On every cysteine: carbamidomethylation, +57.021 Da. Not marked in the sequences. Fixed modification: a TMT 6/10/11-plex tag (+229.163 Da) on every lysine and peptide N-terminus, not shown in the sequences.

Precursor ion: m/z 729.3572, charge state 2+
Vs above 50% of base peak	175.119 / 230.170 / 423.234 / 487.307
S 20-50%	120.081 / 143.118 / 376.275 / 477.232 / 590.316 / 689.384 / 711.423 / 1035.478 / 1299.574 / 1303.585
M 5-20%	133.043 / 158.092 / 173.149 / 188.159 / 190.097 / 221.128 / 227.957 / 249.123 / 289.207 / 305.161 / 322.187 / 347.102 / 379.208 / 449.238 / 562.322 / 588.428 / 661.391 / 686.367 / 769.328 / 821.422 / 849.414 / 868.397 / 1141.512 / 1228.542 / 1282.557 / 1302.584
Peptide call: SCLVCADTFR
Posterior probability: 99%
Modified residues: only the fixed ones
Formula: C58[13C]4H101N16[15N]O19S2
Calculated mass: 1456.7006 Da
Precursor error: -0.5 ppm
Backbone bonds with an ion: 8 of 9
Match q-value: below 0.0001
Protein: Signal recognition particle 54 kDa protein (Srp54k, Q8T3P8)
Organism: Drosophila melanogaster
Residues the ladder does not order: A6-D7
Peak labels:
ion	m/z
cleaved tag	230.170
y3	423.234
y1	175.119
b4	689.384
b3	590.316
b7	1035.478
imm(F)	120.081
b2	477.232
a3	562.322
b5	849.414
y2-NH3	305.161
y6	769.328
imm(C(cam))	133.043
a2	449.238
y7	868.397
y9	1141.512
y1-NH3	158.092
TF-CO internal	221.128
a5	821.422
a1	289.207
y2	322.187
TF internal	249.123
a4	661.391
CAD internal	347.102

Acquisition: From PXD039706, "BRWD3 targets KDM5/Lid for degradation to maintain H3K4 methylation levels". The sample was obtained from Drosophila melanogaster. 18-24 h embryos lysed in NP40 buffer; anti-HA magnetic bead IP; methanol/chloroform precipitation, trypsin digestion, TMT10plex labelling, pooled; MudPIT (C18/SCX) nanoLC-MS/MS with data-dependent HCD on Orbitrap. Enzyme used for proteolysis: trypsin. The spectra come from Orbitrap Fusion, and fragmentation was by HCD.